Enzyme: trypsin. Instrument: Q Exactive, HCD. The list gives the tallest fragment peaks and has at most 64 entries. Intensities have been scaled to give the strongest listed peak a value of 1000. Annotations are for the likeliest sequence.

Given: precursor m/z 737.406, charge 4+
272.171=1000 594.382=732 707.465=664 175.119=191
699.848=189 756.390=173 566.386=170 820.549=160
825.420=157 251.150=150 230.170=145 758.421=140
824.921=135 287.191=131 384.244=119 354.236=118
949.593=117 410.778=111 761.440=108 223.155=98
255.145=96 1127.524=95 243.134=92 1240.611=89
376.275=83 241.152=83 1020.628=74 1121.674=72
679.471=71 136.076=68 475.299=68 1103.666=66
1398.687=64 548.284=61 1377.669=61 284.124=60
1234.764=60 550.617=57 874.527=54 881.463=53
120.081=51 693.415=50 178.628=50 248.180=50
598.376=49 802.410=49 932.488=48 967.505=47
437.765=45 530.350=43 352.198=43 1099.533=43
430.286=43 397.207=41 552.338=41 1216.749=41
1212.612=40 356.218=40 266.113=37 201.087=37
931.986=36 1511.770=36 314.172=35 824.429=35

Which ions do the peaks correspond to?
175.119 y1 +R, 272.171 y2 +P, 548.284 y4 +FE, 758.421 y6 +PL, 287.191 b1 +[TMT6plex]-G, 384.244 b2 +P, 594.382 b4 +PI, 707.465 b5 +I, 820.549 b6 +L, 949.593 b7 +E, 1020.628 b8 +A, 1121.674 b9 +T, 1234.764 b10 +L, 255.145 y2-NH3, 1398.687 y12-CH4SO, 1511.770 y13-CH4SO, 1103.666 b9-H2O, 1216.749 b10-H2O, 566.386 a4, 679.471 a5, 201.087 internal EA, 223.155 internal LH-CO, 243.134 internal LE, 251.150 internal LH, 314.172 internal LEA, 352.198 internal TLH, 356.218 internal ILE, 120.081 imm F, 230.170 cleaved tag

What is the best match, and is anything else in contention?
[TMT6plex]-GPPIILEATLHLAEIEDM[Oxidation]PLFEPR
Probability: 0.90

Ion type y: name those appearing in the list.
y1, y2, y4 and y6.

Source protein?
Inactive tyrosine-protein kinase 7 (PTK7, Q13308), residues 308 to 331.

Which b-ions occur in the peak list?
b1, b2, b4, b5, b6, b7, b8, b9 and b10.

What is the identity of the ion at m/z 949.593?
You are looking at b7 at m/z 949.593, which corresponds to the first 7 residues (GPPIILE), charge 1+.